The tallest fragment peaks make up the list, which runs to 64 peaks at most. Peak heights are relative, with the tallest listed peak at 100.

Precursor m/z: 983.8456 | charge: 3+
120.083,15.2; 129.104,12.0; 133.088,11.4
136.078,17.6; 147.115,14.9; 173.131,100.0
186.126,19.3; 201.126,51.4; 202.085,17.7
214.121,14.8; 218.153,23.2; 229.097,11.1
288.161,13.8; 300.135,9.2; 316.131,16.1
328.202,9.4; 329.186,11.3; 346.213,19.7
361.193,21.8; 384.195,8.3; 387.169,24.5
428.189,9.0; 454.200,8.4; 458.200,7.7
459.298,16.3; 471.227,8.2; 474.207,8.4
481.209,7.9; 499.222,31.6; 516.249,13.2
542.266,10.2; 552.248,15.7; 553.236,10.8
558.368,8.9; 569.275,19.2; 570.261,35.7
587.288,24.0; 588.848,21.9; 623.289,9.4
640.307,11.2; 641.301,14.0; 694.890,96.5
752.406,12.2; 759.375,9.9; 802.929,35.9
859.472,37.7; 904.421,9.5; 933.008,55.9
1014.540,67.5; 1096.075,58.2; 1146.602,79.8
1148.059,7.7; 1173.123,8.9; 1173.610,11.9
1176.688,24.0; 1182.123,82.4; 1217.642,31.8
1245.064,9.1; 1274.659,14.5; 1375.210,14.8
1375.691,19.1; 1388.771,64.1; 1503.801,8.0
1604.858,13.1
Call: SLSNNAATYYFITDPDGYRIEVIQAK (99%)
Modified residues: none | Chemical formula: C133H201N33O43 | Monoisotopic mass: 2948.4556 Da | Precursor error: +20.1 ppm | Bonds covered: 19 of 25
Explained peaks:
- immonium F, 120.08
- y1-H2O, 129.10
- immonium Y, 136.08
- y1, 147.12
- a2, 173.13
- b2, 201.13
- internal SN, 202.09
- y2, 218.15
- internal NN, 229.10
- b3, 288.16
- internal NNA, 300.14
- internal SNN, 316.13
- y3-H2O, 328.20
- y3-NH3, 329.19
- y3, 346.21
- b4-H2O, 384.20
- internal SNNA, 387.17
- internal TYY, 428.19
- y4, 459.30
- internal YYF, 474.21
- b5-NH3, 499.22
- b5, 516.25
- y5, 558.37
- b6-H2O, 569.28
- b6-NH3, 570.26
- b6, 587.29
- y10++, 588.85
- b7-NH3, 641.30
- y12++, 694.89
- y13++, 752.41
- b8, 759.38
- y14++, 802.93
- y15++, 859.47
- b9-H2O, 904.42
- y16++, 933.01
- y17++, 1014.54
- y18++, 1096.08
- y19++, 1146.60
- y20-NH3++, 1173.61
- y10, 1176.69
- y20++, 1182.12
- y21++, 1217.64
- y22++, 1274.66
- y12, 1388.77
- y13, 1503.80
- y14, 1604.86

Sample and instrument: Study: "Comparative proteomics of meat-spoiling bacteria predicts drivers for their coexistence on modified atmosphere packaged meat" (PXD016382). Experimental condition: material: bacterial cells; medium: meat simulation medium; time: exponential growth phase. Proteolysis: trypsin. MS/MS on Q Exactive HF-X, fragmentation by HCD.